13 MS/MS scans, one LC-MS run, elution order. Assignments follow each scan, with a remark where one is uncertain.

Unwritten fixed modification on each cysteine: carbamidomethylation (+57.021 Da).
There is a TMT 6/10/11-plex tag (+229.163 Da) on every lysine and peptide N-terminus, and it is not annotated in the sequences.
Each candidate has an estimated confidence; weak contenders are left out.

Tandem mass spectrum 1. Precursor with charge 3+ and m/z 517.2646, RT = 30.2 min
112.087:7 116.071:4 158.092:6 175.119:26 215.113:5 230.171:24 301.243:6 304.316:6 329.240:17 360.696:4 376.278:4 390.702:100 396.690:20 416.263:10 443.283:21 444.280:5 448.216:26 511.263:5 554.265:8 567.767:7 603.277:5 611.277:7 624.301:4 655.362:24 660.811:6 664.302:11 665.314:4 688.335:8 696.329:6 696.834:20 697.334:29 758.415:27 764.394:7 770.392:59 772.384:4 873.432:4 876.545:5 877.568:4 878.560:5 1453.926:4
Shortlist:
- VNPDDVGGEALGR + a sodium ion in place of a proton (+21.982 Da) (site open) | 90%
Assignments: {"imm. R-NH3": 112.087, "y1-NH3+": 158.092, "y1+": 175.119, "y2-NH3+": 215.113, "whole tag": 230.171, "a1+": 301.243, "b1+": 329.240, "y8++": 390.702, "y4+": 416.263, "b2+": 443.283, "y9++": 448.216, "prec-H2O+++": 511.263, "y12++": 611.277, "y6+": 624.301, "b4+": 655.362, "y7-NH3+": 664.302, "b5+": 770.392}

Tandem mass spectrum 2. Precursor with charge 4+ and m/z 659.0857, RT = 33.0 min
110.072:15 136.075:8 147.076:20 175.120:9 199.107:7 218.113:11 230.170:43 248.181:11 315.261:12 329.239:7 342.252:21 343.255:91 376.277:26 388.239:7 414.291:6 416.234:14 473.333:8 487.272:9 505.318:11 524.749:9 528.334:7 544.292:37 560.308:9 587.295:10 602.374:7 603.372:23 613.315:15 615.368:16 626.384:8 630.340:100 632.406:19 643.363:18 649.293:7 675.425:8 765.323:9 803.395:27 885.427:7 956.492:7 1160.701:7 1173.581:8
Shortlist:
- AINDCPTSSLATPEDKEQAQ | 90%
Assignments: {"y1+": 147.076, "y2+": 218.113, "whole tag": 230.170, "b2+": 414.291, "b3+": 528.334, "y8++": 587.295, "a4+": 615.368, "b4+": 643.363, "b5+": 803.395, "y8+": 1173.581}

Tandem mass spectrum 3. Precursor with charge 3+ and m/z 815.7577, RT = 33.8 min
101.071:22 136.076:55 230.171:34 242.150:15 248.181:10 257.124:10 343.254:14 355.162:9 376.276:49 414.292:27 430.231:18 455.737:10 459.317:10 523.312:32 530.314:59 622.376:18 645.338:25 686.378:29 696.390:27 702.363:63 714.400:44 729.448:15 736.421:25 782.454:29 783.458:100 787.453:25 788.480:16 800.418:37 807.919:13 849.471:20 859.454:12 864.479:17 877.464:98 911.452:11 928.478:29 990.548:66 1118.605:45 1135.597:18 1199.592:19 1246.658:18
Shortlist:
- TQAPSYLQQN[Deamidated]GVQNYM[Oxidation]K | 90%
Assignments: {"imm. Q": 101.071, "imm. Y": 136.076, "whole tag": 230.171, "int. LQ": 242.150, "int. QQ": 257.124, "y1+": 376.276, "y2-CH4SO+": 459.317, "y2+": 523.312, "b3+": 530.314, "y3-CH4SO+": 622.376, "y3+": 686.378, "b5-H2O+": 696.390, "b5+": 714.400, "y4-CH4SO+": 736.421, "y4+": 800.418, "a6+": 849.471, "b6-H2O+": 859.454, "y5-CH4SO+": 864.479, "b6+": 877.464, "y5-NH3+": 911.452, "y5+": 928.478, "b7+": 990.548, "b8+": 1118.605, "y8-CH4SO+": 1135.597, "y8+": 1199.592, "b9+": 1246.658}

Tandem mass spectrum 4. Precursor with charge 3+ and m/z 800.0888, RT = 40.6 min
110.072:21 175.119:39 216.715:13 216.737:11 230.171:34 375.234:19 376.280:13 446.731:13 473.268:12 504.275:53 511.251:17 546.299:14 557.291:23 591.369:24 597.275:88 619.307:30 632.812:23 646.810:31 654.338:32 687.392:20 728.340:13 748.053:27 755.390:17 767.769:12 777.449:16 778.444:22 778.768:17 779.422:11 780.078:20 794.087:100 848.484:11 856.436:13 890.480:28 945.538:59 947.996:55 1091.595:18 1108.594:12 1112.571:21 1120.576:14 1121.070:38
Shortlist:
- SIQEIQELDKDDESLR + a sodium ion in place of a proton (+21.982 Da) (site open) | 40%
- something unlisted | 60%
Assignments: {"y1+": 175.119, "whole tag": 230.171, "y3+": 375.234, "y4+": 504.275, "y7++": 546.299, "y5+": 619.307, "b4+": 687.392, "prec-H2O+++": 794.087, "y12++": 856.436, "b11++": 890.480, "b12++": 947.996, "y7+": 1091.595, "b15++": 1112.571}

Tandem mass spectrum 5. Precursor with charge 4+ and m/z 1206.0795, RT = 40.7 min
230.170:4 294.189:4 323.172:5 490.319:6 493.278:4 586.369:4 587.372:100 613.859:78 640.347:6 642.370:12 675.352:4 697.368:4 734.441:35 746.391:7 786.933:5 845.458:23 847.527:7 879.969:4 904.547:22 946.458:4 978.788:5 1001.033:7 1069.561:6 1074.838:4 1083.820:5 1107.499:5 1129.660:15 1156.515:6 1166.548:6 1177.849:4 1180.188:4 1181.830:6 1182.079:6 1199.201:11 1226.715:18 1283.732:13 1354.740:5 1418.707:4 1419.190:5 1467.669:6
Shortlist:
- TGASEAVPSEGKGELEHS[Phospho]QQEEDGEEAM[Oxidation]AGPPQGLFPGGK | 70%
- something unlisted | 30%
Assignments: {"whole tag": 230.170, "y4++": 294.189, "int. PPQ": 323.172, "y3+": 490.319, "int. PPQGL": 493.278, "y4+": 587.372, "y10++": 613.859, "int. PPQGLF": 640.347, "y11++": 642.370, "b5+": 675.352, "y5+": 734.441, "b6+": 746.391, "b12++": 786.933, "b7+": 845.458, "y6+": 847.527, "b14++": 879.969, "y7+": 904.547, "b23+++": 978.788, "b16++": 1001.033, "b17++": 1069.561, "b26+++": 1083.820, "b27+++": 1107.499, "y9+": 1129.660, "b28+++": 1156.515, "b29+++": 1180.188, "b30+++": 1199.201, "y10+": 1226.715, "y11+": 1283.732, "b23++": 1467.669}

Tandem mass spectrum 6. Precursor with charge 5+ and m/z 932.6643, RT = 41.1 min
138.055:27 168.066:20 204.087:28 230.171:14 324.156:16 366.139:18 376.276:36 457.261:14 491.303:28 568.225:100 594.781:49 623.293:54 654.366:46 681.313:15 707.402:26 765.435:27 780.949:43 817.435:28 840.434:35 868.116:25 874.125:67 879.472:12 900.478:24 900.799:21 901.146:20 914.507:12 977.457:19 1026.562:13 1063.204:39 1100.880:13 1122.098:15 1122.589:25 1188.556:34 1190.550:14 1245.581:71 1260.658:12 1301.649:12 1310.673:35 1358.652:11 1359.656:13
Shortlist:
- AEKGDEKDPAVM[Oxidation]AQSEETPPEEDLLGPNCYYDK selected as M+1 | 65%
- AEKGDEKDPAVM[Oxidation]AQ[Deamidated]SEETPPEEDLLGPNCYYDK | 10%
- something unlisted | 25%
Assignments under the best match: {"whole tag": 230.171, "int. PPE": 324.156, "y1+": 376.276, "y2+": 491.303, "int. PPEED": 568.225, "y7++": 594.781, "y8++": 623.293, "y3+": 654.366, "int. PPEEDL": 681.313, "b8++": 780.949, "y4+": 817.435, "b17+++": 840.434, "b18+++": 874.125, "y5+": 977.457, "b23+++": 1063.204, "b24+++": 1100.880, "b15-H2O++": 1122.098, "b15-NH3++": 1122.589, "y7+": 1188.556, "y18-H2O++": 1190.550, "y8+": 1245.581, "b18-H2O++": 1301.649, "b18++": 1310.673, "y9+": 1358.652, "y9+ isotope": 1359.656}

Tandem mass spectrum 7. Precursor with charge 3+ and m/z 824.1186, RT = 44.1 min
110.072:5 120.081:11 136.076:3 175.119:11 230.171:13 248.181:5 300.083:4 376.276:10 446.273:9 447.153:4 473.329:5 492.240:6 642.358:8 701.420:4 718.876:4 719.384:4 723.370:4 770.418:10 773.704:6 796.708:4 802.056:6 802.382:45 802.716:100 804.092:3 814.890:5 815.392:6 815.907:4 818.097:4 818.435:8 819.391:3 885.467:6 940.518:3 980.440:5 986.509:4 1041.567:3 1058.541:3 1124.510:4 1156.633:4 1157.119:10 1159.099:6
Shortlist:
- KGFNEGLWEIDNNPK with a sodium ion in place of a proton (+21.982 Da) (unlocalised) | 40%
- something unlisted | 60%
Assignments: {"imm. F": 120.081, "whole tag": 230.171, "y1+": 376.276, "y2+": 473.329, "y4+": 701.420, "y10++": 718.876, "y10++ isotope": 719.384, "prec-NH3+++": 818.435, "b11++": 885.467}

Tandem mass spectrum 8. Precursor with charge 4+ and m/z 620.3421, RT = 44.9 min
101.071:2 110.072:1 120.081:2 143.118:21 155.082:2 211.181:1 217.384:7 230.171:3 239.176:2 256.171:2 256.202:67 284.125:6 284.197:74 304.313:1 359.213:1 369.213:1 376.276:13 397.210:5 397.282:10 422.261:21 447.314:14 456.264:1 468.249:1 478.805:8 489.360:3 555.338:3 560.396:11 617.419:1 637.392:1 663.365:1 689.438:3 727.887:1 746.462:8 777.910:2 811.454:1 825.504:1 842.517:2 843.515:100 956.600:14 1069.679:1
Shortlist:
- EPVQQLTQAQVEQMQLK and a sodium ion in place of a proton (+21.982 Da), position not fixed by the fragments | 40%
- something unlisted | 60%
Assignments: {"imm. Q": 101.071, "whole tag": 230.171, "b1+": 359.213, "y1+": 376.276, "b2+": 456.264, "y2+": 489.360, "b3+": 555.338, "y3+": 617.419, "y11++": 777.910, "b5+": 811.454}

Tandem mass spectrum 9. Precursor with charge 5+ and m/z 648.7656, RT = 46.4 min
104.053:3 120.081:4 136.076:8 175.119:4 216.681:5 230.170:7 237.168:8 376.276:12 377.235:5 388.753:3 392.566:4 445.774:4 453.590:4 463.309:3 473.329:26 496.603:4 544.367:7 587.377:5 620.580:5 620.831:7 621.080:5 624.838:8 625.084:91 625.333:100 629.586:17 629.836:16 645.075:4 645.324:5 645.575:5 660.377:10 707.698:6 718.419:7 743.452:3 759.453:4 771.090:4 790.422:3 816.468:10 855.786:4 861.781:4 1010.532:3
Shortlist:
- ISTEVGITNVDLSTVDKDQSIAPK, carrying a sodium ion in place of a proton (+21.982 Da) at an undetermined site | 40%
- something unlisted | 60%
Assignments: {"whole tag": 230.170, "y2++": 237.168, "y1+": 376.276, "y2+": 473.329, "y3+": 544.367, "b4+": 660.377, "b5+": 759.453, "y17+++": 771.090, "b6+": 816.468}

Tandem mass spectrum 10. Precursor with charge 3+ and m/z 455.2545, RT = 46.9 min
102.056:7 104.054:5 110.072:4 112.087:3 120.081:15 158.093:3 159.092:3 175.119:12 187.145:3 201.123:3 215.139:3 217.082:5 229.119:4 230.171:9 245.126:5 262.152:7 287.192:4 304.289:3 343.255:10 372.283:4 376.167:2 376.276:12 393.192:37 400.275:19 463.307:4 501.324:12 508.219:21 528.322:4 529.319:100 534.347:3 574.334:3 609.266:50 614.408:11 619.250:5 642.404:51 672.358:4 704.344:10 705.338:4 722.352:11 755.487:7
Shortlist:
- GLEILTDMSR | 99%
Assignments: {"imm. E": 102.056, "imm. M": 104.054, "imm. R-NH3": 112.087, "y1-NH3+": 158.093, "y1+": 175.119, "int. LT-CO": 187.145, "int. LT": 215.139, "int. TD": 217.082, "whole tag": 230.171, "y2-NH3+": 245.126, "y2+": 262.152, "b1+": 287.192, "a2+": 372.283, "y3-NH3+": 376.167, "y3+": 393.192, "b2+": 400.275, "a3+": 501.324, "y4+": 508.219, "b3+": 529.319, "y5+": 609.266, "a4+": 614.408, "b4+": 642.404, "y6-H2O+": 704.344, "y6+": 722.352, "b5+": 755.487}

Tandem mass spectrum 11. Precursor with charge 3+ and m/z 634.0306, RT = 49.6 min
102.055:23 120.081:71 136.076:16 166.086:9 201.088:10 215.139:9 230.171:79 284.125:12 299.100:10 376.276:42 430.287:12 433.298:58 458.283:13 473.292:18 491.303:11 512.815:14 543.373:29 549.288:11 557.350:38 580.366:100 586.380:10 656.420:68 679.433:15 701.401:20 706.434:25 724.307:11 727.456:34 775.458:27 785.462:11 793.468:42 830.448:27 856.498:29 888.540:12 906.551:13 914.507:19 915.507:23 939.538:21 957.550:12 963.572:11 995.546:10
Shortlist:
- DIVVAETLEDLD[Dehydrated]K | 80%
- DIVVAETLED[Dehydrated]LDK | 10%
Assignments under the best match: {"imm. E": 102.055, "whole tag": 230.171, "y1+": 376.276, "a2+": 430.287, "b2+": 458.283, "y2+": 473.292, "b3+": 557.350, "y3+": 586.380, "b4+": 656.420, "y4+": 701.401, "b5+": 727.456, "y5+": 830.448, "b6+": 856.498, "b7-H2O+": 939.538, "b7+": 957.550}

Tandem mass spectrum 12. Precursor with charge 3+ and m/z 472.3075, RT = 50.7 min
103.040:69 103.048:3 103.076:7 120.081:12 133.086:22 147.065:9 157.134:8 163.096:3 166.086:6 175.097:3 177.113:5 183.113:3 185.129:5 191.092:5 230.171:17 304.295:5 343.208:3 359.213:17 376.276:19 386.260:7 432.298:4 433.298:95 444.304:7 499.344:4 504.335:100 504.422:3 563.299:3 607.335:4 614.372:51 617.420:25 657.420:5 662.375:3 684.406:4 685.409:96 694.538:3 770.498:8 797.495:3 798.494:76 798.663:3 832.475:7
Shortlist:
- GVLDALLAGK | 90%
Assignments: {"int. AL-CO": 157.134, "int. AL": 185.129, "whole tag": 230.171, "y1+": 376.276, "b2+": 386.260, "y2+": 433.298, "b3+": 499.344, "y3+": 504.335, "b4+": 614.372, "y4+": 617.420, "b5+": 685.409, "a6+": 770.498, "b6+": 798.494}

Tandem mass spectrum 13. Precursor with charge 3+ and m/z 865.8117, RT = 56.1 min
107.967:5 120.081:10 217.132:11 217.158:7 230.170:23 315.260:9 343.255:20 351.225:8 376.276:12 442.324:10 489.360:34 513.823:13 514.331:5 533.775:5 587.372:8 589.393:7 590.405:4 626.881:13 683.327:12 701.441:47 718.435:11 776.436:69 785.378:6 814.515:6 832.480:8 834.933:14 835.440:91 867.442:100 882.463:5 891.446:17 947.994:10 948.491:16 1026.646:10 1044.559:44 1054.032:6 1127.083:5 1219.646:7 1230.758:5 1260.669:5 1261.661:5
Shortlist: no reliable match

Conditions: Sample: Rattus norvegicus. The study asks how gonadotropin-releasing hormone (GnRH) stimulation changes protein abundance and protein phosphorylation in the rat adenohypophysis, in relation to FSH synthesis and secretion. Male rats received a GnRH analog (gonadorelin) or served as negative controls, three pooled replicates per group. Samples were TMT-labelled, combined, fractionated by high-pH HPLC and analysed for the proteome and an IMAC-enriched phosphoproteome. Adenohypophysis lysed in 8 M urea, reduced, alkylated, trypsin digested, TMT labelled, high-pH reverse-phase fractionated, IMAC phosphopeptide enrichment; EASY-nLC 1200 nanoLC coupled to Q Exactive HF-X, DDA, MaxQuant. Conditions of this sample: material: adenohypophysis; multiplexed conditions: negative control and GnRH (gonadorelin) treated. enzyme=trypsin. Dissociation method: HCD.